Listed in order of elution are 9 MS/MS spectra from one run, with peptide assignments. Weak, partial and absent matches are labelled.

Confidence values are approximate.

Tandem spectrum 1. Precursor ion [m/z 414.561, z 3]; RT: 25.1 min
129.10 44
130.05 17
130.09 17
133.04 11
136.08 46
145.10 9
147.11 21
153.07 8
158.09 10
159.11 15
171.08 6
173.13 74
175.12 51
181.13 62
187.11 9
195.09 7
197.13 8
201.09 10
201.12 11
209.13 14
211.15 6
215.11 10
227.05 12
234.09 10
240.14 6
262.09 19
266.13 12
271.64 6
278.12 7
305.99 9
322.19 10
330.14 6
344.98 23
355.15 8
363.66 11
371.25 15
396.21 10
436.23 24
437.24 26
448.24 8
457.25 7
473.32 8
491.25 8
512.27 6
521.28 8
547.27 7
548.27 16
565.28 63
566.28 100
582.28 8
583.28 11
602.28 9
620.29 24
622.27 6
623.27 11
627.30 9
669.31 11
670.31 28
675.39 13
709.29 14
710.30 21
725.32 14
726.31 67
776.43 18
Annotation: 175.12 y1 +R, 473.32 y3 +LK[Carbamidomethyl], 675.39 y5 +SD, 776.43 y6 +T, 457.25 y7 2+ +H, 521.28 y9 2+ +AG, 201.12 b2 +SL, 158.09 y1-NH3, 448.24 y7-H2O 2+, 512.27 y9-H2O 2+, 173.13 a2
Leading candidate: SLAGHTSDLK[Carbamidomethyl]R
How sure: 70%
Other possibilities: none found

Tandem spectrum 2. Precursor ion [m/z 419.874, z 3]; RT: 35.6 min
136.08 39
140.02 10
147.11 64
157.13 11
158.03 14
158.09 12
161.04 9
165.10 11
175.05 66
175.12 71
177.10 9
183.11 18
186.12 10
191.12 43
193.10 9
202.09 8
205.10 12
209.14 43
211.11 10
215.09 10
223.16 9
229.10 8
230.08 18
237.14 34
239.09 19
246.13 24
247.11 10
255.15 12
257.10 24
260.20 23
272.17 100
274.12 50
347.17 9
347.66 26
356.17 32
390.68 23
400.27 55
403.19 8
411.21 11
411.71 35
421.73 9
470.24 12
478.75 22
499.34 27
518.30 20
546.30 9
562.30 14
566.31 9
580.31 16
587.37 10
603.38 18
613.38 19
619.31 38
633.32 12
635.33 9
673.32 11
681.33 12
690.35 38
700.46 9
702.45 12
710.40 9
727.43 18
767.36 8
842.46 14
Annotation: 175.12 y1 +R, 272.17 y2 +P, 400.27 y3 +K, 499.34 y4 +V, 613.38 y5 +N, 727.43 y6 +N, 842.46 y7 +D, 421.73 y7 2+, 478.75 y8 2+ +N, 158.09 y1-NH3, 255.15 y2-NH3, 710.40 y6-NH3, 470.24 y8-NH3 2+, 175.05 a1, 274.12 a2
Leading candidate: [Acetyl]-C[Carbamidomethyl]VNDNNVKPR
How sure: 85%
Other possibilities: none found
Chemical formula: C50H84N18O18S
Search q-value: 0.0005

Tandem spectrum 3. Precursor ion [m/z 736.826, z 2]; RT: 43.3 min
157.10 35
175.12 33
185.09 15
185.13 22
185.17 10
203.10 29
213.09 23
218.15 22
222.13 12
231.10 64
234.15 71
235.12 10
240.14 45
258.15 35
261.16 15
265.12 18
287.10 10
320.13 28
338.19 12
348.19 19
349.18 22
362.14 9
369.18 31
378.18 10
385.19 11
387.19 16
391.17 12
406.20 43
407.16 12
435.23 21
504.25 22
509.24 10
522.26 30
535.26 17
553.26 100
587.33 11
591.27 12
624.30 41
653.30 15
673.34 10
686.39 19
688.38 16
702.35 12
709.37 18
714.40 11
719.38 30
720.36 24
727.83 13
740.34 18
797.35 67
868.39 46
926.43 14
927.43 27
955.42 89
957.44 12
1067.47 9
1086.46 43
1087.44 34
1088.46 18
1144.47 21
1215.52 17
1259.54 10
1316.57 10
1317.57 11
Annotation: 261.16 y2 +NK, 348.19 y3 +S, 435.23 y4 +S, 522.26 y5 +S, 653.30 y6 +M, 740.34 y7 +S, 797.35 y8 +G, 868.39 y9 +A, 955.42 y10 +S, 1086.46 y11 +M, 1215.52 y12 +E, 1316.57 y13 +T, 157.10 b2 +GV, 258.15 b3 +T, 387.19 b4 +E, 504.25 y5-H2O, 240.14 b3-H2O, 369.18 b4-H2O, 727.83 parent-H2O 2+, 362.14 internal TEM, 1317.57 y13 iso1
Leading candidate: GVTEMSAGSMSSSNK
How sure: 99%
Other possibilities: none found
Chemical formula: C56H97N17O25S2
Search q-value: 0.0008
Protein match: Low molecular mass lipoprotein 4 (LP4, Q00801)
Organism: Bombyx mori

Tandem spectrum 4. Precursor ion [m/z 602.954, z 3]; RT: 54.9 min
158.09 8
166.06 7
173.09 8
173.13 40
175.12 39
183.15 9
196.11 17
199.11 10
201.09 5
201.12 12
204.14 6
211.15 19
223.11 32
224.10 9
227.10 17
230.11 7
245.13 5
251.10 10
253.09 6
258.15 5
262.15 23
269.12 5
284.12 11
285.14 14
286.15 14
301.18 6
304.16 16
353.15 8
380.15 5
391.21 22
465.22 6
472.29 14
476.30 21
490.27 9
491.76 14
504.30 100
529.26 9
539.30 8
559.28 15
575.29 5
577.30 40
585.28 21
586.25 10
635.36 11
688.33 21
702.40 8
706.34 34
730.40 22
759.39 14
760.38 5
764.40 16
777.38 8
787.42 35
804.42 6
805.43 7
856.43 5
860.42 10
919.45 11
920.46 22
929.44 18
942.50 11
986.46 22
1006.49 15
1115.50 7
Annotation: 175.12 y1 +R, 262.15 y2 +S, 490.27 y4 +VE, 577.30 y5 +S, 706.34 y6 +E, 777.38 y7 +A, 860.42 y8 +T[Dehydrated], 196.11 b3 2+ +RYA, 504.30 b4 +L, 301.18 b5 2+ +P, 730.40 b6 +E, 787.42 b7 +G, 158.09 y1-NH3, 245.13 y2-NH3, 688.33 y6-H2O, 929.44 b8-H2O, 465.22 b8-H2O 2+, 476.30 a4, 702.40 a6, 173.09 internal AE-CO, 183.15 internal LP-CO, 199.11 internal PE-CO, 201.09 internal AE, 211.15 internal LP, 227.10 internal PE, 284.12 internal PEG
Leading candidate: RYALPEGC[Carbamidomethyl]T[Dehydrated]AESVESR
How sure: 85%
Other possibilities: none found
Chemical formula: C75H119N23O27S
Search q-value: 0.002
Protein match: Heat shock protein hsp 19.9 (Hsp19.9, Q5R1P7)
Organism: Bombyx mori

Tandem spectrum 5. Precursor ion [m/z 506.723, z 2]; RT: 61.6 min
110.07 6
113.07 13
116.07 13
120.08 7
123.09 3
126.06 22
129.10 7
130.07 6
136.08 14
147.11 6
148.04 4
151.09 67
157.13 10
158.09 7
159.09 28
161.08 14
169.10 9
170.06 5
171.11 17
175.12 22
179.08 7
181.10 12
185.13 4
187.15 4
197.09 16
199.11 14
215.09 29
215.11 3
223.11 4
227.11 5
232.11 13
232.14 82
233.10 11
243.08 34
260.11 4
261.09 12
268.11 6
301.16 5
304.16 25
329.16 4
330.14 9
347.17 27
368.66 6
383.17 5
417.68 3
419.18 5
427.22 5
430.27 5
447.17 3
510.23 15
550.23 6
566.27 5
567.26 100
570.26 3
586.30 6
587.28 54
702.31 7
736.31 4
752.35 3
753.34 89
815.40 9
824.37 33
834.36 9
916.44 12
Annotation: 175.12 y1 +R, 232.14 y2 +G, 566.27 y5 +GYN, 752.35 y6 +W, 261.09 b2 +[Delta:H(2)C(2)]-M[Oxidation]S, 447.17 b3 +W, 158.09 y1-NH3, 215.11 y2-NH3, 329.16 y3-NH3, 197.09 b2-CH4SO, 243.08 b2-H2O, 383.17 b3-CH4SO, 233.10 a2, 136.08 Y immonium, 159.09 W immonium
Leading candidate: [Delta:H(2)C(2)]-M[Oxidation]SWGYNGR
How sure: 85%
Other possibilities: none found
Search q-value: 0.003
Protein match: Low molecular mass 30 kDa lipoprotein 19G1 (C7A8A3)
Organism: Bombyx mori

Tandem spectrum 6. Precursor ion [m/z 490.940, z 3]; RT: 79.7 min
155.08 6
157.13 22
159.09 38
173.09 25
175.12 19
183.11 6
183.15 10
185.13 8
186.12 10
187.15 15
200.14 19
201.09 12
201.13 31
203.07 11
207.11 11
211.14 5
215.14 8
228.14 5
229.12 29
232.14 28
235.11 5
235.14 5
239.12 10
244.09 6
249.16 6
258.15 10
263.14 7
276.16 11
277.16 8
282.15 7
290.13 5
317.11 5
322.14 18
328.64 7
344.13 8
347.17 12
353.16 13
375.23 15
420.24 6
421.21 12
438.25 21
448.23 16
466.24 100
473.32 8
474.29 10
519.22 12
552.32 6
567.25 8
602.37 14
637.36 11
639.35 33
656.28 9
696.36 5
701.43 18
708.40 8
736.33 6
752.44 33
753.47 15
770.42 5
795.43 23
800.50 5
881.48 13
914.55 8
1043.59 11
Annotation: 276.16 y2 +EK, 375.23 y3 +V, 474.29 y4 +V, 637.36 y5 +Y, 708.40 y6 +A, 795.43 y7 +S, 239.12 b2 +HT, 353.16 b4 +GG, 466.24 b5 +L, 282.15 b6 2+ +P, 258.15 y2-H2O, 448.23 b5-H2O, 438.25 a5, 228.14 internal GGL, 322.14 internal SAY, 421.21 internal SAYV
Leading candidate: HTGGLPLSAYVVEK
How sure: 99%
Other possibilities: none found
Chemical formula: C67H107N17O20
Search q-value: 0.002
Protein match: Hemolin (A0A8R2M820)
Organism: Bombyx mori

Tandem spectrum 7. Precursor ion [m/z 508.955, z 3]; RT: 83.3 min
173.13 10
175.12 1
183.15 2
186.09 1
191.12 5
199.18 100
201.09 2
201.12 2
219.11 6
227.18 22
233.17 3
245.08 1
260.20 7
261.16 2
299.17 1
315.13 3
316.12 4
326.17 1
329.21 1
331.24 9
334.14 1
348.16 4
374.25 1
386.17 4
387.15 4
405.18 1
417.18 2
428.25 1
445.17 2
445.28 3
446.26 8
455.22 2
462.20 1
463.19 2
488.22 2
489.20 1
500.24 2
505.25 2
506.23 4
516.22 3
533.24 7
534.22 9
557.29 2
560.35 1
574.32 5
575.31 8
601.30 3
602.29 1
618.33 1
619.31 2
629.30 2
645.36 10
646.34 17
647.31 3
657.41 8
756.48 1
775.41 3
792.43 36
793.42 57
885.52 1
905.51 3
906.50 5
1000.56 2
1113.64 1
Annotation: 175.12 y1 +R, 560.35 y4 +SK[Carbamidomethyl]L, 657.41 y5 +P, 329.21 y5 2+, 756.48 y6 +V, 885.52 y7 +E, 1000.56 y8 +D, 1113.64 y9 +L, 201.12 b2 +SI, 173.13 a2
Leading candidate: SINPLDEVPSK[Carbamidomethyl]LR
How sure: 40%
Other possibilities: none found

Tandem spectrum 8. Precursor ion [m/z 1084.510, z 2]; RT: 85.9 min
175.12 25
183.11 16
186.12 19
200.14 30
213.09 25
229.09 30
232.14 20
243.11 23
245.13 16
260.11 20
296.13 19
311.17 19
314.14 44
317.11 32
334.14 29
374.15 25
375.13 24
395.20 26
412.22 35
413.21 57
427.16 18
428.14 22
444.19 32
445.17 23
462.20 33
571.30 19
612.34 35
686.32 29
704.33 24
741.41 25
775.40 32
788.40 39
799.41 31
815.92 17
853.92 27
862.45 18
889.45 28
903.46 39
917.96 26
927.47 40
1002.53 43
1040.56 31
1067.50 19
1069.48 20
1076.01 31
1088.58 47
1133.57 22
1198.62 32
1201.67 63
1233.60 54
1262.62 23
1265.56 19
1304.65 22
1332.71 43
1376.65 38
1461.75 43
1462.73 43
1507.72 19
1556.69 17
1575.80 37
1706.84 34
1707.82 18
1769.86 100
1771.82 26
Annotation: 334.14 y3 +NNS, 462.20 y4 +Q, 1265.56 y10, 1556.69 y12 +YQ, 200.14 b2 +KA, 412.22 b4 +PD, 612.34 b6 +TV, 775.40 b7 +Y, 903.46 b8 +Q, 1088.58 b9 +K[Carbamidomethyl], 1201.67 b10 +L, 1332.71 b11 +M, 1461.75 b12 +E, 1575.80 b13 +N, 788.40 b13 2+, 1706.84 b14 +M, 853.92 b14 2+, 917.96 b15 2+ +Q, 317.11 y3-NH3, 444.19 y4-H2O, 445.17 y4-NH3, 183.11 b2-NH3, 395.20 b4-NH3, 1076.01 parent-NH3 2+, 213.09 internal PD, 229.09 internal NN, 243.11 internal QN, 260.11 internal MQ, 296.13 internal PDT-H2O, 314.14 internal PDT, 374.15 internal NMQ, 375.13 internal MEN, 413.21 internal PDTV, 704.33 internal PDTVYQ
Leading candidate: KAPDTVYQK[Carbamidomethyl]LMENMQNNS
How sure: 90%
Other possibilities: none found
Chemical formula: C90H146N26O32S2
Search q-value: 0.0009
Protein match: Egg-specific protein (693022, Q17219)
Organism: Bombyx mori

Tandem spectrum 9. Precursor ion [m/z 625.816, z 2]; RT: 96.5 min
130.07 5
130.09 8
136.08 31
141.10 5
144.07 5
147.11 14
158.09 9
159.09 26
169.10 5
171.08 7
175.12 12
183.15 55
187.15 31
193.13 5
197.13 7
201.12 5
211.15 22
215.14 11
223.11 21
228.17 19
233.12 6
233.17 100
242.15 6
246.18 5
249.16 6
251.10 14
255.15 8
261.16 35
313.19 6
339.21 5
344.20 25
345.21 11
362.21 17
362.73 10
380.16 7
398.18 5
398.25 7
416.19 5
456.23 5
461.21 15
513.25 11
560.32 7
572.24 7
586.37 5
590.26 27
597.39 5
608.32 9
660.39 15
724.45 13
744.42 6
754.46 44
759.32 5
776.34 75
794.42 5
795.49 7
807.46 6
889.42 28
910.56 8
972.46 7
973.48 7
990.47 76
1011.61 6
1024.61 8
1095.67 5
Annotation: 175.12 y1 +R, 461.21 y3 +D[Carbamidomethyl]N, 590.26 y4 +E, 776.34 y5 +W, 889.42 y6 +L, 990.47 y7 +T, 261.16 b2 +FI, 362.21 b3 +T, 158.09 y1-NH3, 572.24 y4-H2O, 759.32 y5-NH3, 380.16 y5-NH3 2+, 972.46 y7-H2O, 344.20 b3-H2O, 233.17 a2, 187.15 internal IT-CO, 197.13 internal IT-H2O, 215.14 internal IT, 159.09 W immonium
Leading candidate: FITLWED[Carbamidomethyl]NR
How sure: 70%
Other possibilities: none found

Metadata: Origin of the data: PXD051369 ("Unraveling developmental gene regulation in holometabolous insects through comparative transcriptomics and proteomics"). Organism(s): Bombyx mori. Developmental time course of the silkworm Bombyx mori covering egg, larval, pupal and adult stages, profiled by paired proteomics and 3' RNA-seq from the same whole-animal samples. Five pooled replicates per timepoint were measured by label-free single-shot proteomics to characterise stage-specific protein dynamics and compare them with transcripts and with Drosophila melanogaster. The digest was prepared with trypsin. Instrument: Orbitrap Exploris 480, HCD.